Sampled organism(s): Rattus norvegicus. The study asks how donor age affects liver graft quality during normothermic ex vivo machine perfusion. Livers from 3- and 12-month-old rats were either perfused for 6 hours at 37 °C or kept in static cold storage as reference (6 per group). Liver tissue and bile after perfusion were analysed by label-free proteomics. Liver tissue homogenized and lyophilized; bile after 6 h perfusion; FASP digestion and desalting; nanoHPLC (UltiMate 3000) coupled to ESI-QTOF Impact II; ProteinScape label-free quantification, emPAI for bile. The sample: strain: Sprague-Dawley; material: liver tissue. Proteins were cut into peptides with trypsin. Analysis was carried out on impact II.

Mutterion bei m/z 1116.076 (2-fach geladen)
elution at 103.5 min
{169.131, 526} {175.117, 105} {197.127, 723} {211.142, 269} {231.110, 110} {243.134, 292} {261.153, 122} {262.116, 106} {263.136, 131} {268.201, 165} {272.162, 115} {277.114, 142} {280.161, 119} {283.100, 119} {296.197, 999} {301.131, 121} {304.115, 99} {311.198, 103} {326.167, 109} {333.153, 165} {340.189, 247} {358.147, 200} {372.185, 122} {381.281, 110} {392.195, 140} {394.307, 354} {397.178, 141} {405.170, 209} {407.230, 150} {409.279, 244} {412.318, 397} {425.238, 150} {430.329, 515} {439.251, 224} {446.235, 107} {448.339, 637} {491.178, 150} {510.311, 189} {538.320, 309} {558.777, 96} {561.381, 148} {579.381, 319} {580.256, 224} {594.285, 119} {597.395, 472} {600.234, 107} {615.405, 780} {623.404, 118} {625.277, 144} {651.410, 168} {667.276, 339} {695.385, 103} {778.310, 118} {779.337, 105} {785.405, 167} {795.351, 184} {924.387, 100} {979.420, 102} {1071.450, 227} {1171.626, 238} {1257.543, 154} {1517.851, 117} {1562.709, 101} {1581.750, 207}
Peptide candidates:
1. IEPVVLPLLWFEQSGMMGGK (99%)
Modifications: none
Theoretical neutral mass: 2230.1530 Da
Share of listed intensity explained: 18%
Order not fixed by the main ion series: I1-E2, P7-L9, Q13-S14, G15-M16, G18-K20
Fragment matches: 243.134 = b_2 | 261.153 = y_3 | 340.189 = b_3 | 392.195 = y_4 | 439.251 = b_4 | 538.320 = b_5 | 580.256 = y_6 | 651.410 = b_6 | 778.310 = y_8-NH3 | 795.351 = y_8 | 924.387 = y_9 | 1071.450 = y_10 | 1257.543 = y_11